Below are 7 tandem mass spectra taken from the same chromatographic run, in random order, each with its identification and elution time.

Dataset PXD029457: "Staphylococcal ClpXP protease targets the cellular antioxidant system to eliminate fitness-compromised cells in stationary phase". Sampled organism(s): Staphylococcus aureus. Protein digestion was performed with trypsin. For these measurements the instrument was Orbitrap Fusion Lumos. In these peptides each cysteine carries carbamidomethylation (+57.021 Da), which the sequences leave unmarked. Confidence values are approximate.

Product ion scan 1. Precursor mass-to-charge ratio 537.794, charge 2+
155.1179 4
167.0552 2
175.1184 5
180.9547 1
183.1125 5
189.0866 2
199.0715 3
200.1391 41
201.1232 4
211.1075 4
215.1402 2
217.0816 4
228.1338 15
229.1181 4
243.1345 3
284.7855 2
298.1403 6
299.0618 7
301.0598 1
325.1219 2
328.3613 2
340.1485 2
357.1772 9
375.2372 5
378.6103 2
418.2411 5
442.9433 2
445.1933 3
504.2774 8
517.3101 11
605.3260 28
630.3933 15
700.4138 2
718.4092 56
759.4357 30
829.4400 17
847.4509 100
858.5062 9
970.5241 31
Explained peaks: 175.1184 = y1, 183.1125 = SI-18 internal, 189.0866 = ES-28 internal, 199.0715 = ES-18 internal, 200.1391 = a2, 201.1232 = SI internal, 211.1075 = b2-17, 215.1402 = LT internal, 217.0816 = ES internal, 228.1338 = b2, 243.1345 = LE internal, 340.1485 = b3-17, 357.1772 = b3, 375.2372 = y3, 504.2774 = y4, 605.3260 = y5, 718.4092 = y6, 829.4400 = y7-18, 847.4509 = y7
Suggested sequence: NLELTESIR
Chance of being right: 99%
Retention time: 35.9 min

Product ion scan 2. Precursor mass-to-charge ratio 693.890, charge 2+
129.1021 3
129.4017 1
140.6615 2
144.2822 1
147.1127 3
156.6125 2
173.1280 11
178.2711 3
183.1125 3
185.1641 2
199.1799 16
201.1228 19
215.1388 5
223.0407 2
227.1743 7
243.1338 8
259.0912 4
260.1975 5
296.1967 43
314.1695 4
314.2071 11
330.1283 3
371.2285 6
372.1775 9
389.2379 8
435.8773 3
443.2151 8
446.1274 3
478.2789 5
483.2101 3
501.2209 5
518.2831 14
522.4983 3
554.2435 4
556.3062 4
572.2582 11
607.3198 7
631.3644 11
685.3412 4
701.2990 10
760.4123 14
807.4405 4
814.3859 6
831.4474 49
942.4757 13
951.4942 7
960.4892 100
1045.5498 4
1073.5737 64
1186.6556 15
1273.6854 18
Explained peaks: 129.1021 = y1-18, 147.1127 = y1, 173.1280 = a2, 183.1125 = b2-18, 199.1799 = LI-28 internal, 201.1228 = b2, 215.1388 = IE-28 internal, 227.1743 = LI internal, 243.1338 = IE internal, 259.0912 = EE internal, 260.1975 = y2, 296.1967 = b3-18, 314.1695 = IEA internal, 314.2071 = b3, 330.1283 = EAE internal, 371.2285 = y3-18, 372.1775 = EIE internal, 389.2379 = y3, 443.2151 = IEAE internal, 501.2209 = EIEE internal, 518.2831 = y4, 631.3644 = y5, 760.4123 = y6, 831.4474 = y7, 942.4757 = y8-18, 960.4892 = y8, 1073.5737 = y9, 1186.6556 = y10, 1273.6854 = y11
Suggested sequence: LSLIEAEIEEIK
Chance of being right: 99%
Retention time: 103.6 min

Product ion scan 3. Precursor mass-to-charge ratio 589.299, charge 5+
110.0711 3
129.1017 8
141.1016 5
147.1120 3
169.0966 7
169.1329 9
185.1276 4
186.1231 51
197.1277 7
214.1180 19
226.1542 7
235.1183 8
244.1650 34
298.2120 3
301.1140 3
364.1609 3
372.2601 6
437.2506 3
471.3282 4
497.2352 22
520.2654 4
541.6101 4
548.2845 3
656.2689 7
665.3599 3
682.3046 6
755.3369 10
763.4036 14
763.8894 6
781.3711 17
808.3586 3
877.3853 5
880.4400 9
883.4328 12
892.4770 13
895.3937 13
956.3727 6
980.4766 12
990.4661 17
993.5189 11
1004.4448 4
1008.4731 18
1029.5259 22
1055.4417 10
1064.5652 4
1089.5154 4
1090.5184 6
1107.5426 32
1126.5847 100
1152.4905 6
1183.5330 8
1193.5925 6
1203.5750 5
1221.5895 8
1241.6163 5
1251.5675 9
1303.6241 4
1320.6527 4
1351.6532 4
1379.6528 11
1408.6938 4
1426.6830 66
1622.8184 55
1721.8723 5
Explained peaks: 110.0711 = immonium H, 129.1017 = y1-18, 147.1120 = y1, 169.1329 = VP-28 internal, 186.1231 = a2, 197.1277 = VP internal, 214.1180 = b2, 226.1542 = y2-18, 235.1183 = PH internal, 244.1650 = y2, 301.1140 = GQD internal, 364.1609 = PHE internal, 372.2601 = y3, 437.2506 = HSIV internal, 471.3282 = y4, 497.2352 = PVGQD internal, 541.6101 = y14^3, 656.2689 = PHEYE internal, 755.3369 = PHEYEV internal, 892.4770 = y7, 1004.4448 = b10-17, 1029.5259 = y8, 1090.5184 = b21^2, 1126.5847 = y9, 1193.5925 = a12, 1203.5750 = b12-18, 1221.5895 = b12, 1241.6163 = y10, 1303.6241 = b13-17, 1320.6527 = b13, 1351.6532 = y11-18, 1408.6938 = y12-18, 1426.6830 = y12, 1622.8184 = y14, 1721.8723 = y15
Suggested sequence: NVGGDNVDIHSIVPVGQDPHEYEVKPK
Chance of being right: 99%
Retention time: 49.4 min

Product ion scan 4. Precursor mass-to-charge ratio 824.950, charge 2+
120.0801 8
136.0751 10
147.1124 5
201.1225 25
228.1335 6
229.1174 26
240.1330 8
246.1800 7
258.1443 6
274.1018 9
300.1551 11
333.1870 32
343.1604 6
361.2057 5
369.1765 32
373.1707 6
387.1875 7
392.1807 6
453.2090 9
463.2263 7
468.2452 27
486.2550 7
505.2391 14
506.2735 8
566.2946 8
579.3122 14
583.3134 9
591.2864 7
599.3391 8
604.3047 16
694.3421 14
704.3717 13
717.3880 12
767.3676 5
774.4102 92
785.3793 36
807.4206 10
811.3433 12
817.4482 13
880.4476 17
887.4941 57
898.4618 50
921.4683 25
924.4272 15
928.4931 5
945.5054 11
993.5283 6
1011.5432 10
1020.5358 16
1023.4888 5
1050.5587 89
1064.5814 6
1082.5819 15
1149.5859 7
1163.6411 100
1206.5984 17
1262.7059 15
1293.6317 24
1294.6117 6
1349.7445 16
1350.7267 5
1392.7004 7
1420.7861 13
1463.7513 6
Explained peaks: 136.0751 = immonium Y, 201.1225 = a2, 229.1174 = b2, 240.1330 = ASV-18 internal, 258.1443 = ASV internal, 274.1018 = GDT internal, 300.1551 = b3, 333.1870 = y3, 369.1765 = b4-18, 373.1707 = VGDT internal, 387.1875 = b4, 468.2452 = b5-18, 486.2550 = b5, 505.2391 = y5, 599.3391 = b6, 604.3047 = y6, 717.3880 = y7, 774.4102 = y8, 887.4941 = y9, 1050.5587 = y10, 1163.6411 = y11, 1262.7059 = y12, 1349.7445 = y13, 1420.7861 = y14
Suggested sequence: DIASVLYLGIVGDTGR
Chance of being right: 99%
Apparently also in the isolation window: QGVQGISDLIAVSGEVNLDFADVK [z=3] - 147.1124 = y1, 246.1800 = y2, 361.2057 = y3, 579.3122 = y5, 694.3421 = y6, 785.3793 = b8, 807.4206 = y7, 898.4618 = b9, 921.4683 = y8, 1011.5432 = b10, 1020.5358 = y9, 1082.5819 = b11, 1206.5984 = y11, 1293.6317 = y12, 1392.7004 = y13
Retention time: 128.1 min

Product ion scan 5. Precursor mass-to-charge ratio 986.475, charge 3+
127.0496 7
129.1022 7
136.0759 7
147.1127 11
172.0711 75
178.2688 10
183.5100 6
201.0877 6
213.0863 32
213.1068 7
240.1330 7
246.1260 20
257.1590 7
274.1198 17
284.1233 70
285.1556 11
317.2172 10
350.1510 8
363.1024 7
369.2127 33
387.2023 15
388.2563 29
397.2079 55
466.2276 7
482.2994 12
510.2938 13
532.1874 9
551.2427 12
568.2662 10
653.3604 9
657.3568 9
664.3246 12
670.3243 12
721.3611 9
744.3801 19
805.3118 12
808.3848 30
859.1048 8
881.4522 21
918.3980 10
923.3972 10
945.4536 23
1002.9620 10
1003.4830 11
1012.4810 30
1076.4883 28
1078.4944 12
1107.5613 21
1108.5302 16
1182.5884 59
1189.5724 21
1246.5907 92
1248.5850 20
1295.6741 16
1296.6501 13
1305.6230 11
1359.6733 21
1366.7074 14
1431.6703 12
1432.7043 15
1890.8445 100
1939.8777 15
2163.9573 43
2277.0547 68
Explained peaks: 129.1022 = y1-18, 147.1127 = y1, 172.0711 = b2, 201.0877 = EA internal, 213.0863 = PD internal, 246.1260 = LC-28 internal, 257.1590 = a3, 274.1198 = LC internal, 284.1233 = PDA internal, 285.1556 = b3, 317.2172 = y3, 388.2563 = y4, 397.2079 = LPDA internal, 510.2938 = PDAIL internal, 551.2427 = b6-17, 568.2662 = b6, 657.3568 = y7-64, 664.3246 = b7-17, 670.3243 = PDAILC internal, 721.3611 = y7, 808.3848 = y8, 881.4522 = y9-64, 945.4536 = y9, 1012.4810 = y10-64, 1076.4883 = y10, 1182.5884 = y12-64, 1189.5724 = y11, 1246.5907 = y12, 1295.6741 = y13-64, 1359.6733 = y13, 1366.7074 = y14-64, 1890.8445 = y18, 2163.9573 = y20, 2277.0547 = y21
Suggested sequence: GNLPDAILCISDEEAIGIMHSAM[Oxidation]DAGIK
Chance of being right: 99%
Retention time: 124.5 min

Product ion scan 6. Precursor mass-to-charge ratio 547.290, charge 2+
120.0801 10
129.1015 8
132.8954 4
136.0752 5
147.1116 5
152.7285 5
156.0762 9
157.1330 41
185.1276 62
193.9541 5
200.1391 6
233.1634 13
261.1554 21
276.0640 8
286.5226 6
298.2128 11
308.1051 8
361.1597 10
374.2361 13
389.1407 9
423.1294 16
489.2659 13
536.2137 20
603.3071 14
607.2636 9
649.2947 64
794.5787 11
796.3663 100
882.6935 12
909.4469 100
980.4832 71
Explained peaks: 120.0801 = immonium F, 129.1015 = y1-18, 147.1116 = y1, 157.1330 = a2, 185.1276 = b2, 261.1554 = y2, 276.0640 = CD internal, 298.2128 = b3, 308.1051 = FC internal, 374.2361 = y3, 423.1294 = FCD internal, 489.2659 = y4, 536.2137 = LFCD internal, 649.2947 = y5, 796.3663 = y6, 909.4469 = y7, 980.4832 = y8
Suggested sequence: IALFCDINK
Chance of being right: 99%
Retention time: 56.4 min

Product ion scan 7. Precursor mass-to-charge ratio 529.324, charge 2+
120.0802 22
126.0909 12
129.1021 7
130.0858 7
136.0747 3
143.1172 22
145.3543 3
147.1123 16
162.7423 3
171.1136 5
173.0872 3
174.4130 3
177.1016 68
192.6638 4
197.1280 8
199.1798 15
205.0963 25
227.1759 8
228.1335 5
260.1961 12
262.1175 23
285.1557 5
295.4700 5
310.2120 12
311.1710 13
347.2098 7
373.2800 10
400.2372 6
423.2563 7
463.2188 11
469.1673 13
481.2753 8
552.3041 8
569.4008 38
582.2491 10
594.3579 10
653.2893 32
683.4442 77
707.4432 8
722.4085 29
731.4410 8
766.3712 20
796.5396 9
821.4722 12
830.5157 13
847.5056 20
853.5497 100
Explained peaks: 120.0802 = immonium F, 129.1021 = y1-18, 130.0858 = y1-17, 143.1172 = GI-28 internal, 147.1123 = y1, 171.1136 = GI internal, 177.1016 = a2, 197.1280 = PV internal, 199.1798 = II-28 internal, 205.0963 = b2, 227.1759 = II internal, 228.1335 = IN internal, 260.1961 = y2, 262.1175 = b3, 285.1557 = GIN internal, 310.2120 = PVI internal, 311.1710 = NPV internal, 373.2800 = y3, 569.4008 = y5, 683.4442 = y6, 853.5497 = y8
Suggested sequence: GFGINPVIIK
Chance of being right: 99%
Retention time: 70.3 min